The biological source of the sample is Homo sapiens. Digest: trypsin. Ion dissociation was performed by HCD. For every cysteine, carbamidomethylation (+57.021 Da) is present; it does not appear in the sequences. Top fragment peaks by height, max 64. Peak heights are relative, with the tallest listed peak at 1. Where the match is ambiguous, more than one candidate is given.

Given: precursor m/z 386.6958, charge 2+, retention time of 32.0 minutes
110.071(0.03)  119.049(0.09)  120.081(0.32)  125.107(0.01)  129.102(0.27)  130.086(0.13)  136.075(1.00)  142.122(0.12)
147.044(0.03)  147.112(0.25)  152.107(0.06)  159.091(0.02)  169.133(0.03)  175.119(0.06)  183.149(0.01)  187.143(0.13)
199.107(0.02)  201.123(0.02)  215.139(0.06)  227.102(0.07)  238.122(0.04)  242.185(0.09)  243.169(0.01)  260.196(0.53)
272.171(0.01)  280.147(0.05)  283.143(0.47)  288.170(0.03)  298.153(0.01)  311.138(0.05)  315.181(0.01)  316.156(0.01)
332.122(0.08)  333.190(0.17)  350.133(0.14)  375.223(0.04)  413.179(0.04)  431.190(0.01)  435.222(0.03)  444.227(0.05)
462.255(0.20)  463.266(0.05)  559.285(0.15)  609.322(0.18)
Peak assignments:
m/z 147.112: y1 +K
m/z 260.196: y2 +L
m/z 375.223: y3 +D
m/z 462.255: y4 +S
m/z 609.322: y5 +F
m/z 311.138: b2 +YF
m/z 129.102: y1-H2O
m/z 130.086: y1-NH3
m/z 242.185: y2-H2O
m/z 243.169: y2-NH3
m/z 283.143: a2
m/z 332.122: internal FSD-H2O
m/z 350.133: internal FSD
m/z 120.081: Imm-F
m/z 136.075: Imm-Y
Possible sequences:
- YFSDLK - 99%
Mass error: -4.2 ppm
Intensity explained: 72%
Bond coverage: 5 of 5
Measured neutral mass: 771.377 Da